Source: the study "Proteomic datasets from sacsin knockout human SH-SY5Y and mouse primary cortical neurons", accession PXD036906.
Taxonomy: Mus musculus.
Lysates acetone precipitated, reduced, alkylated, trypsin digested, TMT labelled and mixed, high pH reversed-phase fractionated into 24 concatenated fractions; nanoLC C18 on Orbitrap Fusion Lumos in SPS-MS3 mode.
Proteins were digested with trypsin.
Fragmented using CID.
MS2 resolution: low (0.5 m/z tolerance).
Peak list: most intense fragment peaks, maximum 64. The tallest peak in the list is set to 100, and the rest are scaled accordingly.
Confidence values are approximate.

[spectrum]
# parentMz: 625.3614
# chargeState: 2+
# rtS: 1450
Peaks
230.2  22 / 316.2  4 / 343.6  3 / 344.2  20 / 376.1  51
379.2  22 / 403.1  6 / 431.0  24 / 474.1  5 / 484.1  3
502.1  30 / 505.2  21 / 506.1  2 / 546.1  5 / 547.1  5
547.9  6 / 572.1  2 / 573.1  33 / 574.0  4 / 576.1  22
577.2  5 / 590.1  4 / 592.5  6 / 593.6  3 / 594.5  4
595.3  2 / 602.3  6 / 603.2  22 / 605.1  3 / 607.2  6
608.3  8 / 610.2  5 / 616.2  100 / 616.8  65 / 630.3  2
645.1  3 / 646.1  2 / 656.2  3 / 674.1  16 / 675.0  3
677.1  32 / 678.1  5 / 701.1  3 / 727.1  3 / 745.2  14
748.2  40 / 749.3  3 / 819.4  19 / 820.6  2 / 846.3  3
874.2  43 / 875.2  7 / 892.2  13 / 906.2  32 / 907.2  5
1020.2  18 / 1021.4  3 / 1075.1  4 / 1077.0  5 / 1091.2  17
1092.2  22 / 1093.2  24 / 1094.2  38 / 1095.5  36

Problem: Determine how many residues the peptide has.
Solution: 8 residues in total.

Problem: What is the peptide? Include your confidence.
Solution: [+229.1629]-NSAATAEK[+229.1629] [99%]

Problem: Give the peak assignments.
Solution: 376.1 is y1 | 505.2 is y2 | 576.1 is y3 | 677.1 is y4 | 748.2 is y5 | 819.4 is y6 | 906.2 is y7 | 344.2 is b1 | 431.0 is b2 | 502.1 is b3 | 573.1 is b4 | 674.1 is b5 | 745.2 is b6 | 874.2 is b7 | 484.1 is b3-H2O | 656.2 is b5-H2O | 403.1 is a2 | 474.1 is a3 | 616.2 is p-H2O^2+ | 506.1 is y2 isotope | 574.0 is b4 isotope | 577.2 is y3 isotope | 675.0 is b5 isotope | 678.1 is y4 isotope | 749.3 is y5 isotope | 875.2 is b7 isotope | 907.2 is y7 isotope

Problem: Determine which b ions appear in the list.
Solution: b1, b2, b3, b4, b5, b6 and b7.

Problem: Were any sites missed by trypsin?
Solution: None present.